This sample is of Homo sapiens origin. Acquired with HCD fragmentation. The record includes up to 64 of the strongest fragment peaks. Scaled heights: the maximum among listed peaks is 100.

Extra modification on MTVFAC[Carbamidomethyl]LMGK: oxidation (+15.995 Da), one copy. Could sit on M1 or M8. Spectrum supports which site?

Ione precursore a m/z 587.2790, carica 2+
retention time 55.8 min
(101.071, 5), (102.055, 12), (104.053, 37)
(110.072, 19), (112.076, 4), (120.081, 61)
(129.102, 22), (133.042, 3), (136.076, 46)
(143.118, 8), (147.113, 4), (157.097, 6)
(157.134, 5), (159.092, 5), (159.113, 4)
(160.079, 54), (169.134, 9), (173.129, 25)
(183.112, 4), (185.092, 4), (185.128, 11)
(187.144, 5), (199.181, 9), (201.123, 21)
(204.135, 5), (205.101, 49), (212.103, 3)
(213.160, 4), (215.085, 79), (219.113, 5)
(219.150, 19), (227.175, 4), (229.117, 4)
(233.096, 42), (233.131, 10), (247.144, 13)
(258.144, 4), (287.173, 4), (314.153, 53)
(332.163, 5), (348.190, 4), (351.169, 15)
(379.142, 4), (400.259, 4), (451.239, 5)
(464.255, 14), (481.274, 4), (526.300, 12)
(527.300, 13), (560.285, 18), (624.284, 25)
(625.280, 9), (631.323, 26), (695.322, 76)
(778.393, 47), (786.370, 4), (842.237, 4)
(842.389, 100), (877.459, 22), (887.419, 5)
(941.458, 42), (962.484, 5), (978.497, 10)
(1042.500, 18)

The modified residue is M8: MTVFAC[Carbamidomethyl]LM[Oxidation]GK. Agreement with b2 at 233.096, y6 at 695.322 and y7 at 842.389 is found for M8 but not for M1.

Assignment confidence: very strong
Annotated peaks: y1 at 147.113, y2 at 204.135, y3 at 351.169, y4 at 464.255, y5 at 624.284, y6 at 695.322, y7 at 842.389, y8 at 941.458, y9 at 1042.500, b2 at 233.096, b3 at 332.163, y1-H2O at 129.102, y3-CH4SO at 287.173, y5-CH4SO at 560.285, y6-CH4SO at 631.323, y7-CH4SO at 778.393, y8-CH4SO at 877.459, b2-H2O at 215.085, b3-H2O at 314.153, a2 at 205.101, internal-TV-CO at 173.129, internal-TV-H2O at 183.112, internal-TV at 201.123, internal-FA at 219.113, internal-VF-CO at 219.150, internal-VF at 247.144, internal-TVF at 348.190, internal-FAC[Carbamidomethyl] at 379.142, imm M at 104.053, imm F at 120.081, imm C(cam) at 133.042